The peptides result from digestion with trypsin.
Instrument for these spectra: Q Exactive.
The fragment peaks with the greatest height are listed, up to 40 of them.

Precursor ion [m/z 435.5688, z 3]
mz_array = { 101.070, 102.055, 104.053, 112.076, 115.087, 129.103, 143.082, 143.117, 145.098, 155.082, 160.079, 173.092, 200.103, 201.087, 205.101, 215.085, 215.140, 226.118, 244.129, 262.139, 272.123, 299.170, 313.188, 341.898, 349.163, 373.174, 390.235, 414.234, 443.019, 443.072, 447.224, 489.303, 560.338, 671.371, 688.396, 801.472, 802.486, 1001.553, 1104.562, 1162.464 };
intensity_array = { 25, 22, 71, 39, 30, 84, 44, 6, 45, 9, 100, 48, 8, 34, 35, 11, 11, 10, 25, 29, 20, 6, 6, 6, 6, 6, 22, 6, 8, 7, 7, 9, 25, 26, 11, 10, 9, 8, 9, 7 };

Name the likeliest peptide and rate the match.
MTAAEIQAVKDK
Confidence: 99%

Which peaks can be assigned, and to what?
| m/z | ion |
|---|---|
| 101.070 | immonium Q |
| 102.055 | immonium E |
| 104.053 | immonium M |
| 129.103 | y1-H2O |
| 205.101 | a2 |
| 215.085 | b2-H2O |
| 244.129 | y2-H2O |
| 262.139 | y2 |
| 272.123 | internal-AAE |
| 299.170 | internal-QAV |
| 313.188 | internal-IQA |
| 390.235 | y3 |
| 414.234 | internal-AVKD |
| 489.303 | y4 |
| 560.338 | y5 |
| 671.371 | y6-NH3 |
| 688.396 | y6 |
| 801.472 | y7 |
| 1001.553 | y9 |

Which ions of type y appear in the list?
y2, y3, y4, y5, y6, y7 and y9.